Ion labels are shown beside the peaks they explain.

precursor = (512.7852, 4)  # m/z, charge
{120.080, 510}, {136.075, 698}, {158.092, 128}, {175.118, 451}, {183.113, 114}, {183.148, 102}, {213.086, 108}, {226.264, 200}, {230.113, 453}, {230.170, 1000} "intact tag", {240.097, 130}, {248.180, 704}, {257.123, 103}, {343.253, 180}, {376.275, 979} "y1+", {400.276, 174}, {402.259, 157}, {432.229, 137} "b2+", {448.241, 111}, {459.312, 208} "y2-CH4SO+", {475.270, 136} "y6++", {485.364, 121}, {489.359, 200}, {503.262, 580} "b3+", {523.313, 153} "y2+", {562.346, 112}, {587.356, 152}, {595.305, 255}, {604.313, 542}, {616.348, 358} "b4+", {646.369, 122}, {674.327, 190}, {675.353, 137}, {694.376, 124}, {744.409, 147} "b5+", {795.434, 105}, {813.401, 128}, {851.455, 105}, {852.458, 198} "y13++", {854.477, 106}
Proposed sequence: [TMT6plex]-DSAIQQQVANLQM[Oxidation]K[TMT6plex]
Confidence in the match: confident
Mods: a TMT 6/10/11-plex tag on the N-terminus, oxidation on M13 and a TMT 6/10/11-plex tag on K14
Chemical formula: C81[13C]8H152N22[15N]2O28S
Calculated monoisotopic mass: 2047.1138 Da
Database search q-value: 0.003
Protein: Cytoplasmic dynein 1 heavy chain 1 (DYNC1H1, Q14204)
Species: Homo sapiens
Measured neutral mass: 2047.112 Da
Stretches of unproven order: Q6-V8, A9-Q12

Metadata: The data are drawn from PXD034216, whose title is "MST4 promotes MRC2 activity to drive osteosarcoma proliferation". The sample was sourced from Homo sapiens. Recorded for this sample: strain: SaOS-2; material: osteosarcoma cells; tmt mix: MST4 overexpression and empty vector control, three replicates each. Cleaved with trypsin. MS2 spectra: HCD, acquired on Orbitrap Fusion.